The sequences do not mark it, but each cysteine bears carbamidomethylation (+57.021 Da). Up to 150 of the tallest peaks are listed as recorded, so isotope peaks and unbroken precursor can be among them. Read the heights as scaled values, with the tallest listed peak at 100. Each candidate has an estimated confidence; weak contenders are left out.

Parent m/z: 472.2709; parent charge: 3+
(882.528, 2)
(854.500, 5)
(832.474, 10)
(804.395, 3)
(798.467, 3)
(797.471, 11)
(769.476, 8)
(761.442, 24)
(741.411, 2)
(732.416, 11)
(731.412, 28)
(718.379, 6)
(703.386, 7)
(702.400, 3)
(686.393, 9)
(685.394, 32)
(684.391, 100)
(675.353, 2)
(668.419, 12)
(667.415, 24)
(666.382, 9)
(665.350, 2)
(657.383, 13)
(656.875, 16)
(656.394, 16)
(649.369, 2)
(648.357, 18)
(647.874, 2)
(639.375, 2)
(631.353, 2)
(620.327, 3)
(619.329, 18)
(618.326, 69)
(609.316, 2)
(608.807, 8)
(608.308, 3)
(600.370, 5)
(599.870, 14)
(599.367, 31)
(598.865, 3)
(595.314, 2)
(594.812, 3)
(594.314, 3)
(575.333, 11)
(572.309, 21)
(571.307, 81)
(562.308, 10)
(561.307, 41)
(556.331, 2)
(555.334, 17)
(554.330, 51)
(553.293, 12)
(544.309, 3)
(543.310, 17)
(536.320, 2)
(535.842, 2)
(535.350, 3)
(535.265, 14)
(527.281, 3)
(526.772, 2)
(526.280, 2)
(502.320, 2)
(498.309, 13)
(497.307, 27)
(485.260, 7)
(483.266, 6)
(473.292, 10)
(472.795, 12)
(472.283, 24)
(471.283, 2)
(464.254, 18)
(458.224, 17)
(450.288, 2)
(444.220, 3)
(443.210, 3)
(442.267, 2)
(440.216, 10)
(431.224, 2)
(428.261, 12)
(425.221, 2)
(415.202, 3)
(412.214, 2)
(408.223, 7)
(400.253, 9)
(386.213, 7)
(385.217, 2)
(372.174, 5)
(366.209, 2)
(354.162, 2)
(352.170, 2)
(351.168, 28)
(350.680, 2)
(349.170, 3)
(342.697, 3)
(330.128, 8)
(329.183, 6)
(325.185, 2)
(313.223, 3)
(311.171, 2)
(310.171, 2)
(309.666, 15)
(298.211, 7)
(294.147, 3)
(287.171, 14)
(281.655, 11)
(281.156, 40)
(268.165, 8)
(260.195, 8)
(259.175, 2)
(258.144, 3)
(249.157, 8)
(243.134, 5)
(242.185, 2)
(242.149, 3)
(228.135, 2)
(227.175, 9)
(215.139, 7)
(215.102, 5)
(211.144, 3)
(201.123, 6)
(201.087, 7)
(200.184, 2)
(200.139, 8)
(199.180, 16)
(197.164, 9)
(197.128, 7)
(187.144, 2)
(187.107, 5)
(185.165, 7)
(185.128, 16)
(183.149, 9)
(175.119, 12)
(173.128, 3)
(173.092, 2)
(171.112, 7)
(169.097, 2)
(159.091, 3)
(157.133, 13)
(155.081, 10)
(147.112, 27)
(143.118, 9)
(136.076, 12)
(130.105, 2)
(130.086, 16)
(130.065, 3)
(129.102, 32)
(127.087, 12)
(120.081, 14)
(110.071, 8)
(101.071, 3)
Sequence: KAEEILLGPLGM[Oxidation]K
Posterior probability: 99%
Alternative assignments: nothing close
Modifications: oxidation on M12
Calculated monoisotopic mass: 1413.7901 Da
Precursor error: +0.5 ppm
Bond coverage: 11 of 12
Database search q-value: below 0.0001
Order not shown by the fragments: K1-A2
What each peak is: [(684.391, "b6"), (571.307, "b5"), (618.326, "y6"), (554.330, "y6-CH4SO"), (561.307, "y5"), (281.156, "y5 2+"), (129.102, "y1-H2O"), (685.394, "b6 M+1"), (731.412, "y7"), (351.168, "y3"), (147.112, "y1"), (497.307, "y5-CH4SO"), (667.415, "y7-CH4SO"), (572.309, "b5 M+1"), (619.329, "y6 M+1"), (464.254, "y4"), (543.310, "a5"), (555.334, "y6-CH4SO M+1"), (458.224, "b4"), (130.086, "y1-NH3"), (656.394, "a6"), (199.180, "int. IL-CO"), (309.666, "y6 2+"), (287.171, "y3-CH4SO"), (498.309, "y5-CH4SO M+1"), (553.293, "b5-H2O"), (127.087, "int. GP-CO"), (668.419, "y7-CH4SO M+1"), (797.471, "b7"), (732.416, "y7 M+1"), (281.655, "y5 2+ M+1"), (155.081, "int. GP"), (440.216, "b4-H2O"), (562.308, "y5 M+1"), (666.382, "b6-H2O"), (227.175, "int. IL"), (183.149, "int. PL-CO"), (686.393, "b6 M+2"), (143.118, "int. LG-CO"), (400.253, "y4-CH4SO"), (769.476, "a7"), (249.157, "y5-CH4SO 2+"), (268.165, "int. LGP"), (330.128, "int. AEE"), (200.139, "b2"), (485.260, "int. EEIL"), (171.112, "int. LG"), (201.087, "int. AE"), (215.139, "int. EI-CO"), (329.183, "b3"), (854.500, "b8"), (243.134, "int. EI"), (372.174, "int. EEI"), (211.144, "int. PL"), (544.309, "a5 M+1"), (620.327, "y6 M+2"), (443.210, "int. AEEI"), (294.147, "y2"), (415.202, "int. PLGM[Oxidation]"), (342.697, "b6 2+"), (200.184, "int. IL-CO M+1"), (130.105, "y1-H2O M+1"), (325.185, "int. GPLG"), (354.162, "int. EEI-H2O"), (352.170, "y3 M+1"), (173.092, "int. AE-CO"), (366.209, "y7 2+"), (311.171, "b3-H2O"), (310.171, "y6 2+ M+1")]

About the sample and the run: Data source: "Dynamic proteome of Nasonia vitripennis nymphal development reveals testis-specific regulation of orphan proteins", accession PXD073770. Organism: Nasonia vitripennis. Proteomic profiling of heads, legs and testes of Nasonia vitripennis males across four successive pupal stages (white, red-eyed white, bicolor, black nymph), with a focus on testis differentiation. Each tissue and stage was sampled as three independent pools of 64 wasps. Enzymatic digestion was performed using trypsin. Instrument for these spectra: Q Exactive HF.